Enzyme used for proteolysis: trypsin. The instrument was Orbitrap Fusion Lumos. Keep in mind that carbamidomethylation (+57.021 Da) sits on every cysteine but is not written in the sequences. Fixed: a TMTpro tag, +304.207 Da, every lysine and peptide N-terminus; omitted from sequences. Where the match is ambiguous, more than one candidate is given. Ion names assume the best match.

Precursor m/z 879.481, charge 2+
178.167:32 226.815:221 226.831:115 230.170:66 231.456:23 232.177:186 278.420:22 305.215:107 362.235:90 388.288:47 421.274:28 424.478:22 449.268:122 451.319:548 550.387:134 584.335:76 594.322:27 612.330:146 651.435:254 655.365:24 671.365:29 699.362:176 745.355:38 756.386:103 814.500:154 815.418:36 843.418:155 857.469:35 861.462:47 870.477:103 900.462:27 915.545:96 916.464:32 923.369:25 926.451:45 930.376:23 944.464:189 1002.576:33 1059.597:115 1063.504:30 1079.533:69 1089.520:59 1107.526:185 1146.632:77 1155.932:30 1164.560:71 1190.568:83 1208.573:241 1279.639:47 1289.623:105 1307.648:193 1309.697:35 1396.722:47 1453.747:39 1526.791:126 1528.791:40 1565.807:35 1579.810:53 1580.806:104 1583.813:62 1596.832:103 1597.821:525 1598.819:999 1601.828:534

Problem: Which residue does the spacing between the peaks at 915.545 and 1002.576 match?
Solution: Subtraction gives 87.031, which matches the residue mass of serine (S) (87.032).

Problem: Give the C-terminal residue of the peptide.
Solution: Lysine, written K.

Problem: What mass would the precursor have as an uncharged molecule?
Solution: Mass (neutral) 1756.947 Da, computed as (m/z − 1.00728) × 2.

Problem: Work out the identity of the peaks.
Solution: 451.319 y1 | 550.387 y2 | 651.435 y3 | 814.500 y4 | 915.545 y5 | 1002.576 y6 | 1059.597 y7 | 1146.632 y8 | 1309.697 y9 | 1396.722 y10 | 362.235 b1 | 449.268 b2 | 612.330 b3 | 699.362 b4 | 756.386 b5 | 843.418 b6 | 944.464 b7 | 1107.526 b8 | 1208.573 b9 | 1307.648 b10 | 594.322 b3-H2O | 926.451 b7-H2O | 1089.520 b8-H2O | 1190.568 b9-H2O | 1289.623 b10-H2O | 421.274 a2 | 584.335 a3 | 671.365 a4 | 815.418 a6 | 916.464 a7 | 1079.533 a8 | 1279.639 a10 | 870.477 prec-H2O^2 | 305.215 intact tag

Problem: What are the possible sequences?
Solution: GSYSGSTYTVK - 99%

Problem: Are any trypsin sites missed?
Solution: None present.

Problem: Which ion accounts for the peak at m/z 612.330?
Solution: m/z 612.330, ion b3, the first 3 residues (GSY), charge 1+.

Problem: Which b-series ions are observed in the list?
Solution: b1, b2, b3, b4, b5, b6, b7, b8, b9 and b10.

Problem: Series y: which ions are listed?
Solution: y1, y2, y3, y4, y5, y6, y7, y8, y9 and y10.